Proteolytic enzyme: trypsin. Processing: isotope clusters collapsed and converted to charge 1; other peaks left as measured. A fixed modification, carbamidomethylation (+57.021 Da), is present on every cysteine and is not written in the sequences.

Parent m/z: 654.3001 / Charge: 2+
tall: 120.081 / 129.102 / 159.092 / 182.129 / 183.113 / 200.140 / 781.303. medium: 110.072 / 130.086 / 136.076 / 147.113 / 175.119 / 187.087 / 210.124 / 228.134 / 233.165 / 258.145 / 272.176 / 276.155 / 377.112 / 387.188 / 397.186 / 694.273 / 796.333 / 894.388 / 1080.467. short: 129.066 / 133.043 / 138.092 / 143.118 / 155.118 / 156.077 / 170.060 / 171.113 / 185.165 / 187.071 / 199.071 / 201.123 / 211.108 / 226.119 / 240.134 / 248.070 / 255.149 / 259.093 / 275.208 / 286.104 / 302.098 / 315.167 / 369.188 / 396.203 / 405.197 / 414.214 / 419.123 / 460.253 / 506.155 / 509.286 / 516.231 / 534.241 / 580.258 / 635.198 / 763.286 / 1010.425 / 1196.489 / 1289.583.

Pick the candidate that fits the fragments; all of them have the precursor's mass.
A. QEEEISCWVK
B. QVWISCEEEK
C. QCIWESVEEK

Answer: B
The matched b and y ions number 1 for A, 10 for B and 3 for C.

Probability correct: 0.99
Annotated peaks: 147.113 y1, 276.155 y2, 405.197 y3, 534.241 y4, 694.273 y5, 781.303 y6, 894.388 y7, 1080.467 y8, 228.134 b2, 414.214 b3, 129.102 y1-18, 130.086 y1-17, 258.145 y2-18, 387.188 y3-18, 516.231 y4-18, 763.286 y6-18, 210.124 b2-18, 211.108 b2-17, 396.203 b3-18, 397.186 b3-17, 509.286 b4-18, 200.140 a2, 183.113 internal IS-18, 201.123 internal IS, 248.070 internal SC, 259.093 internal EE, 377.112 internal SCE, 419.123 internal CEE, 506.155 internal SCEE, 133.043 immonium C(cam), 159.092 immonium W